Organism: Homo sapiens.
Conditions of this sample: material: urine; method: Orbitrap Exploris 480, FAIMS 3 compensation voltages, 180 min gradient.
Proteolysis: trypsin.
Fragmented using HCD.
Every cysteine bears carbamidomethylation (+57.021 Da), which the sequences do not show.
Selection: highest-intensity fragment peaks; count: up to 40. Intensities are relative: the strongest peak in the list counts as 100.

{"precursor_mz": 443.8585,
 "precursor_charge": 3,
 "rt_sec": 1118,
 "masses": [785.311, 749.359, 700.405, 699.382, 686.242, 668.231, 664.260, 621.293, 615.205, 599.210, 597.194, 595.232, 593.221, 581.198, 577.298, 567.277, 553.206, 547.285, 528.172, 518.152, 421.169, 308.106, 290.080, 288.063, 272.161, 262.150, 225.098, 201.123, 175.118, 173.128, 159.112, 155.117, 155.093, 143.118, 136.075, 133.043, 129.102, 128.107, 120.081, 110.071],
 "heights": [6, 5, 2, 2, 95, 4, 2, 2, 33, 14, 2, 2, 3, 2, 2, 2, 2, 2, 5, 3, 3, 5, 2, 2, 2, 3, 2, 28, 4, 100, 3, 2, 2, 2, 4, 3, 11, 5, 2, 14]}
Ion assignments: 567.277 = y5+, 129.102 = a2+, 133.043 = imm(C(cam)), 136.075 = imm(Y)
Proposed peptide: GVCEETSGAYEK
Estimated probability: 60%
Runners-up: other (confidence 40%)
Neutral mass: 1328.554 Da